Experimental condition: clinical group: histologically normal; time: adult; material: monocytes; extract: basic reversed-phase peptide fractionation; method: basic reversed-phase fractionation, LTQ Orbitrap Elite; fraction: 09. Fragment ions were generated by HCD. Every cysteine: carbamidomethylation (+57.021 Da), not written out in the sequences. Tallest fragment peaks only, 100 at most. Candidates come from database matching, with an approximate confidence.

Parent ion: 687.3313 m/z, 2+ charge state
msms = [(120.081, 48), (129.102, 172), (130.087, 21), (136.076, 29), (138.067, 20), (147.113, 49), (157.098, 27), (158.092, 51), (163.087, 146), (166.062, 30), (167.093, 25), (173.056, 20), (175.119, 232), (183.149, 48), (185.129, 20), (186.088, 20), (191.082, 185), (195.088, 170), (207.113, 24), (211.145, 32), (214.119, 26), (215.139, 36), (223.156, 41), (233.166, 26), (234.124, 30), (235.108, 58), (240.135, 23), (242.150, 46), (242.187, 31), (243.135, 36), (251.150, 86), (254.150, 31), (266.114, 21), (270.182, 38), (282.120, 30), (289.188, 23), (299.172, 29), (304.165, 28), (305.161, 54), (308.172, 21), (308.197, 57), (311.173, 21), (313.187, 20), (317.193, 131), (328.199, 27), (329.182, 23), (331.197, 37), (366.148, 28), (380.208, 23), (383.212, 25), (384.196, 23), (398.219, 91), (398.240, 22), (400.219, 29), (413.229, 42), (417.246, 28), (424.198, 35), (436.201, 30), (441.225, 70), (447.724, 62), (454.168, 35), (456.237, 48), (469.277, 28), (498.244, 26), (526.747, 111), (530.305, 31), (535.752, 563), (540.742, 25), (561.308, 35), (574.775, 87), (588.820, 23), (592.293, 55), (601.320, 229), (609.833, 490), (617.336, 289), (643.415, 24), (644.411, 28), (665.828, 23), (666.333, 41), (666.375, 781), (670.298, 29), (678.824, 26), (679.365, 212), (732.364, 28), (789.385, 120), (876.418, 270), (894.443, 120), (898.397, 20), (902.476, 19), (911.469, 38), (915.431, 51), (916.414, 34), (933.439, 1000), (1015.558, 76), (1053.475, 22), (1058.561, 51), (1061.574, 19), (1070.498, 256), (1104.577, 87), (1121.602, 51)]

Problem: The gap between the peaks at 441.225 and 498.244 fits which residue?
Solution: The residue matching the gap of 57.019 is glycine (G), residue mass 57.021.

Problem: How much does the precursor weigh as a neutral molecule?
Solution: 1372.648 Da, calculated as (m/z − 1.00728) × 2.

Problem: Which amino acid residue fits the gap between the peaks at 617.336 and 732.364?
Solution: The residue matching the gap of 115.028 is aspartate (D), residue mass 115.027.

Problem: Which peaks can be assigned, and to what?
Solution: 120.081 = imm. F, 158.092 = y1-NH3, 163.087 = a1, 167.093 = internal HG-CO, 173.056 = internal GD, 175.119 = y1, 186.088 = internal GQ, 191.082 = b1, 195.088 = internal HG, 223.156 = internal LH-CO, 251.150 = internal LH, 282.120 = internal HGS, 299.172 = internal QGL, 304.165 = b2, 308.172 = internal LHG, 328.199 = y3-NH3, 413.229 = a3, 441.225 = b3, 498.244 = b4, 526.747 = y11-H2O^2+, 530.305 = y5, 535.752 = y11^2+, 592.293 = y12^2+, 617.336 = y6, 678.824 = precursor-NH3^2+, 732.364 = y7, 789.385 = y8, 876.418 = y9, 915.431 = y10-H2O, 916.414 = y10-NH3, 933.439 = y10, 1053.475 = y11-NH3, 1070.498 = y11

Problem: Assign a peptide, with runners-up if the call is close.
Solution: [Carbamyl]-FLHGSGDSGQGLR
Conf.: very high